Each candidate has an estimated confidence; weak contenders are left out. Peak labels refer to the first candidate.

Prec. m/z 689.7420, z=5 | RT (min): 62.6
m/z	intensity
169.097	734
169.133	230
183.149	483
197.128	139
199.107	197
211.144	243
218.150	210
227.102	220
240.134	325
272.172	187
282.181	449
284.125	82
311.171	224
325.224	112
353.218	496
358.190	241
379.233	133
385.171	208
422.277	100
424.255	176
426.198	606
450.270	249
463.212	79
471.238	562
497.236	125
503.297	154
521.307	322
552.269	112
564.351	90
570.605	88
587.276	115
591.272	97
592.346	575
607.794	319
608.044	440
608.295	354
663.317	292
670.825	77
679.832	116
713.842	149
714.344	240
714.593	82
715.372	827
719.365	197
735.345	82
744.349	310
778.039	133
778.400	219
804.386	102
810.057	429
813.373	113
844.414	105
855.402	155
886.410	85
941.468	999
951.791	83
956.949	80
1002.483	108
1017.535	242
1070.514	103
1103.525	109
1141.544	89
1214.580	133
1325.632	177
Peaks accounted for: {"941.468": "y8+", "715.372": "y6+", "169.097": "b2+", "426.198": "int PVND", "592.346": "b7+", "471.238": "y8++", "353.218": "int APIA", "183.149": "int PI-CO", "282.181": "int API", "810.057": "y23+++", "240.134": "b3+", "521.307": "b6+", "663.317": "y12++", "450.270": "b5+", "211.144": "int PI", "1017.535": "b11+", "358.190": "y6++", "714.344": "y13++ 13C", "169.133": "int PV-CO", "311.171": "int PVN", "227.102": "int EP", "218.150": "y2+", "385.171": "int PADT", "199.107": "int TP", "1325.632": "y12+", "855.402": "y16++", "503.297": "y4+", "713.842": "y13++", "197.128": "int PV", "379.233": "int PAPI", "1214.580": "y23++", "844.414": "y7+", "1070.514": "y9+", "422.277": "a5+", "591.272": "int PPMHGA", "564.351": "a7+", "1141.544": "y10+", "570.605": "y16+++", "886.410": "y25+++", "951.791": "y27+++", "284.125": "int PAD", "463.212": "int PPMH"}
ID: APAPIAAPVNDPPMHGAKPADTPSAEPEPDREAK 99%
Error: -1.3 ppm; Cleavages seen: 17 of 33; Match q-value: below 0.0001; Taxon: Ruegeria pomeroyi

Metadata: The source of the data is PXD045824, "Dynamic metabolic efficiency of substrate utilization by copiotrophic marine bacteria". Species in the dataset: Alteromonas macleodii and Ruegeria pomeroyi DSS-3. Recorded for this sample: strain: DSS-3; material: cells; medium: acetate. Digestion: trypsin. Mass spectrometer: Orbitrap Fusion.